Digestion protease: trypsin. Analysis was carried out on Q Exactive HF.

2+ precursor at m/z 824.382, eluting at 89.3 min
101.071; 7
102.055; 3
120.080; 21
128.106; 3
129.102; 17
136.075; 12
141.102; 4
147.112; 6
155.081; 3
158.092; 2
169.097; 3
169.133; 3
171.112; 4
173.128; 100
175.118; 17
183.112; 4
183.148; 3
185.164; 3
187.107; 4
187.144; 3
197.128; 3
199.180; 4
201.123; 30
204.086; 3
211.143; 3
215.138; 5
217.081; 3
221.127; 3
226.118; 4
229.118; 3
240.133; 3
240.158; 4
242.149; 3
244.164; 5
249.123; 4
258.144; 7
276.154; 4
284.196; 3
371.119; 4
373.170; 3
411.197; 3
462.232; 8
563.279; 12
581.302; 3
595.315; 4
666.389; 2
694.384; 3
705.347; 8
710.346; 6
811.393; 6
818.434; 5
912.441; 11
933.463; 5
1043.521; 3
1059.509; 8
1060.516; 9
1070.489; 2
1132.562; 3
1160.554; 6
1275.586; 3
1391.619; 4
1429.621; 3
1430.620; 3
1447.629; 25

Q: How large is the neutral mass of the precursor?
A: 1646.749 Da [(m/z − 1.00728) × 2].

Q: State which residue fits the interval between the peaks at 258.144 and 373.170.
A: Delta = 115.026; match: aspartate (D) (residue mass 115.027).

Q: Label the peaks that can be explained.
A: a2+ 173.128; b2+ 201.123; y12+ 1447.629; immonium F 120.080; y1-H2O+ 129.102; y4+ 563.279; y7+ 912.441; y8+ isotope 1060.516; y8+ 1059.509; y3+ 462.232; b3+ 258.144; y6+ 811.393; y1+ 147.112; y9+ 1160.554; y5+ 710.346; TF internal 249.123; y2+ 276.154; b2-H2O+ 183.112; b4+ 373.170; TF-CO internal 221.127; y10+ 1275.586; DT internal 217.081; immonium E 102.055; y12-H2O+ isotope 1430.620; y12-H2O+ 1429.621; b3-H2O+ 240.133

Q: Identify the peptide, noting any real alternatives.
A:
  TVGDDTFTTFTWEK | 99%

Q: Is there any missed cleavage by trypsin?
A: Missed cleavages: none.